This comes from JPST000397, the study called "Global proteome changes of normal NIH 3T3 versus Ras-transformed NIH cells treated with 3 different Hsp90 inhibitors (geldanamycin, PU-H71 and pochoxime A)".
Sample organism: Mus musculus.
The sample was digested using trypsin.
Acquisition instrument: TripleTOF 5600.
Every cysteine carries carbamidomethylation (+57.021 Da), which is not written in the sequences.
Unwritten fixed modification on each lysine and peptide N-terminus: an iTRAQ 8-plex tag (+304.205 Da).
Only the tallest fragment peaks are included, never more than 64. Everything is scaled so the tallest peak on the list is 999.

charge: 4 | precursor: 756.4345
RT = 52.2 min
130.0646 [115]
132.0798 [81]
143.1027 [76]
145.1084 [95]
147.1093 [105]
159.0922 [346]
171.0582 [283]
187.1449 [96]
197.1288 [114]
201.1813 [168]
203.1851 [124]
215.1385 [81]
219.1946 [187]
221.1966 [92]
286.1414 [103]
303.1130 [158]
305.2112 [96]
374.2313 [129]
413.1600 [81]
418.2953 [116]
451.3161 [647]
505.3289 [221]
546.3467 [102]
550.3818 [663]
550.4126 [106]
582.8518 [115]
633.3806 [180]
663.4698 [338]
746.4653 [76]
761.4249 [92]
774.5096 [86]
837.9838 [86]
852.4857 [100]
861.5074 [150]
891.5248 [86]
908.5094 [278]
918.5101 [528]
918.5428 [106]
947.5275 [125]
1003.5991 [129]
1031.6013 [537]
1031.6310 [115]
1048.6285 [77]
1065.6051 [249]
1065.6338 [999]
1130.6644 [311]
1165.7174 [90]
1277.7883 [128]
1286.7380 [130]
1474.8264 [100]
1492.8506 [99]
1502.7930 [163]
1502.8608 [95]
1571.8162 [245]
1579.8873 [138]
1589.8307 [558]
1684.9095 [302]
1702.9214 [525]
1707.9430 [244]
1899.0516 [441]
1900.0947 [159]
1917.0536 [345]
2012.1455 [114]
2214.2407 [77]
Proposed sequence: LQELNRVESESLLTLTTQLVK
Probability correct: 90%
Lower-ranked matches: none
PTMs: only the fixed ones | Molecular formula: C119[13C]14H232N34[15N]2O42 | Calculated monoisotopic mass: 3021.7535 Da | Mass error: -14.8 ppm | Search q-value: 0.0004 | Order not shown by the fragments: E3-E8, S9-E10, L15-Q18
Identified fragments: 305.21 (intact tag), 418.30 (b_1), 451.32 (y_1), 546.35 (b_2), 550.38 (y_2), 663.47 (y_3), 774.51 (y_4-17), 908.51 (b_13^2+), 1286.74 (b_8), 1502.79 (b_10), 1571.82 (b_11-18), 1589.83 (b_11), 1684.91 (b_12-18), 1702.92 (b_12), 1899.05 (b_14-18), 1917.05 (b_14), 2012.15 (b_15-18), 2214.24 (b_17-18)